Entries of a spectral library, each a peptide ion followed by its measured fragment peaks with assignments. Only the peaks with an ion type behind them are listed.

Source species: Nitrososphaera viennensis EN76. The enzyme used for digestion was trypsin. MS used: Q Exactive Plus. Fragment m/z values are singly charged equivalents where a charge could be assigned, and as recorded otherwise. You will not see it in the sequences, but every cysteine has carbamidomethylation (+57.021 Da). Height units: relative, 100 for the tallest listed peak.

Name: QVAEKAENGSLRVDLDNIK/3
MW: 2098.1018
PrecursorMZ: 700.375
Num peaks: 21
147.113 62 y1
200.139 97 a2
201.088 7 internal AE
210.124 12 b2-H2O
228.134 26 b2
260.196 6 y2
281.161 4 b3-H2O
282.146 7 b3-NH3
299.172 7 b3
374.240 24 y3
410.203 10 b4-H2O
602.354 10 y5
672.371 7 y12^2
736.888 7 y13^2
740.374 6 b14-H2O^2
836.454 11 y15^2
854.926 6 b16-NH3^2
900.969 8 y16^2
1543.808 47 y14
1821.925 25 b17-H2O
1871.981 100 y17
Assignment confidence: high

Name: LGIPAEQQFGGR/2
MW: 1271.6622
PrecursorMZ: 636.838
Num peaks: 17
141.102 10 internal PA-CO
143.118 1 a2
169.097 12 internal PA
171.113 5 b2
175.119 3 y1
284.198 2 b3
289.163 6 y3
298.141 4 internal PAE
426.198 1 internal PAEQ
436.232 6 y4
486.729 2 y9-NH3^2
554.258 2 internal PAEQQ
564.288 7 y5
692.349 9 y6
821.391 17 y7
892.426 19 y8
989.479 100 y9
Assignment confidence: high

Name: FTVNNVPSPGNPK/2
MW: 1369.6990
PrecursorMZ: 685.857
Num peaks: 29
120.081 15 immonium F
129.102 9 y1-H2O
173.129 1 internal TV-CO
201.123 1 internal TV
214.119 3 internal VN
221.129 8 a2
229.094 8 internal NN
231.112 14 b2-H2O
244.165 12 y2
249.123 15 b2
269.124 4 internal PGN
315.165 2 internal TVN
328.162 17 internal VNN
330.182 7 b3-H2O
358.208 1 y3
427.231 2 internal VNNV
453.209 9 internal PSPGN
512.285 27 y5
559.252 3 b5-NH3
576.276 2 b5
657.333 2 b6-H2O
658.322 2 b6-NH3
675.342 2 b6
678.357 4 y7-H2O
679.342 3 y7-NH3
696.367 100 y7
795.433 4 y8
909.477 7 y9
1023.514 8 y10
Assignment confidence: high

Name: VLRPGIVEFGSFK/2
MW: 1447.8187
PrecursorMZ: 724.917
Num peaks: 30
112.087 2 immonium R-NH3
120.081 28 immonium F
129.102 19 y1-H2O
130.086 10 y1-NH3
147.113 22 y1
185.165 5 a2
213.160 4 b2
276.171 2 y2-H2O
294.181 14 y2
369.261 11 b3
381.213 5 y3
438.235 5 y4
585.303 9 y5
636.418 2 b6
707.494 2 a7
714.344 2 y6
735.488 4 b7
813.420 1 y7
836.538 2 a8
864.529 17 b8
983.602 1 a9
1011.597 3 b9
1068.616 6 b10
1080.570 13 y10
1127.655 5 a11
1137.642 5 b11-H2O
1155.651 15 b11
1274.718 9 a12
1302.714 8 b12
1448.827 100 prec
Assignment confidence: high